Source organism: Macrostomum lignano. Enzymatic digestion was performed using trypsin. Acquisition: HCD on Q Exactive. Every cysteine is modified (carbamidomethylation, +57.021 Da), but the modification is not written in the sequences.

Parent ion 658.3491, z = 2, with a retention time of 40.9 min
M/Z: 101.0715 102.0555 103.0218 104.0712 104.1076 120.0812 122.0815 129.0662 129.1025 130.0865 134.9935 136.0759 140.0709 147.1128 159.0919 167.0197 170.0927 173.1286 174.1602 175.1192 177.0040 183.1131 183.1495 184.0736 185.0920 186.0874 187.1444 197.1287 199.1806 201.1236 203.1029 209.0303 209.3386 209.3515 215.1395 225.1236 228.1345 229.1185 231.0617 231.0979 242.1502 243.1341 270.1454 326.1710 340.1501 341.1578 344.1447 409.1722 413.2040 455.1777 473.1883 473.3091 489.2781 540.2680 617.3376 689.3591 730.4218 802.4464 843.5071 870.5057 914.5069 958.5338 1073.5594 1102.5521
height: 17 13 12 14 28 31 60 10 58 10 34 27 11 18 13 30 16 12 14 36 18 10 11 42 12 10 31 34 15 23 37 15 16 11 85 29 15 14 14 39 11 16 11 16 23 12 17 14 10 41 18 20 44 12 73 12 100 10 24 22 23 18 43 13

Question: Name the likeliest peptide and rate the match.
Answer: ELDDIIQSQVR
Confidence: 99%
Not ruled out: none in contention

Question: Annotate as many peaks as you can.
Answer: 730.4218 [y6] | 215.1395 [a2] | 617.3376 [y5] | 489.2781 [y4] | 1073.5594 [y9] | 455.1777 [b4-18] | 175.1192 [y1] | 225.1236 [b2-18] | 843.5071 [y7] | 340.1501 [b3-18] | 473.1883 [b4] | 958.5338 [y8] | 344.1447 [internal-LDD] | 101.0715 [immonium Q] | 243.1341 [b2] | 102.0555 [a1]

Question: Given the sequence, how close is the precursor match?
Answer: theoretical_mz=658.3462; error=+4.3 ppm.

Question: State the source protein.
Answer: Aldolase_II domain-containing protein (A0A1I8HZD1), residues 45 to 55; the same sequence is also encoded elsewhere (other genes: 5).

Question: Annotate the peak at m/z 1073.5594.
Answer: At m/z 1073.5594: y9, corresponding to the last 9 residues (DDIIQSQVR), charge 1+.

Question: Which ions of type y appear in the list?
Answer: y1, y4, y5, y6, y7, y8 and y9.